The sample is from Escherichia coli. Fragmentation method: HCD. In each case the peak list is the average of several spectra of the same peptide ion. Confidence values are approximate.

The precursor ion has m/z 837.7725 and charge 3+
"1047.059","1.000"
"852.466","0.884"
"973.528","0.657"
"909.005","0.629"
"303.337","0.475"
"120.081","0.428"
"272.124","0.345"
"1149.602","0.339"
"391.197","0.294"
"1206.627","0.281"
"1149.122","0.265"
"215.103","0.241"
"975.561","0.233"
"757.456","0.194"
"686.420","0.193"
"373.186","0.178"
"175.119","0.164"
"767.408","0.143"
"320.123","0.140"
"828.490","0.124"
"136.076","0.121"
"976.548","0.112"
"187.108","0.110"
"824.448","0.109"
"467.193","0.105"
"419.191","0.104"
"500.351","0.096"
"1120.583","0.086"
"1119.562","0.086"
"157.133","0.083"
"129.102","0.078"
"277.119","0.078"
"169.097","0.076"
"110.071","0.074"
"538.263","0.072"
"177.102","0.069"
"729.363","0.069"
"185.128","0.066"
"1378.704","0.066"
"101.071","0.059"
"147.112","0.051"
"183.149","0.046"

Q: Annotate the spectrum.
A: 175.119 [y1+ +R] | 500.351 [y4+ +LLV] | 686.420 [y6+ +GE] | 757.456 [y7+ +A] | 828.490 [y8+ +A] | 975.561 [y9+ +F] | 767.408 [y13++] | 852.466 [y15++ +GL] | 909.005 [y16++ +I] | 973.528 [y17++ +E] | 1047.059 [y18++ +F] | 1120.583 [y19++ +F] | 1206.627 [y21++ +DG] | 215.103 [b2+ +VD] | 272.124 [b3+ +G] | 419.191 [b4+ +F] | 1119.562 [b20++] | 187.108 [a2+] | 391.197 [a4+] | 277.119 [internal-FE] | 320.123 [internal-DGF] | 467.193 [internal-DGFF] | 120.081 [imm(F)] | 976.548 [y9+ isotope]

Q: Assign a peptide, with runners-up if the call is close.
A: VDGFFEIGLRPW(kyn)DFAAGELLVR [secure, 99%]

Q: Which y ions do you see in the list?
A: y1, y4, y6, y7, y8, y9, y13, y15, y16, y17, y18, y19 and y21.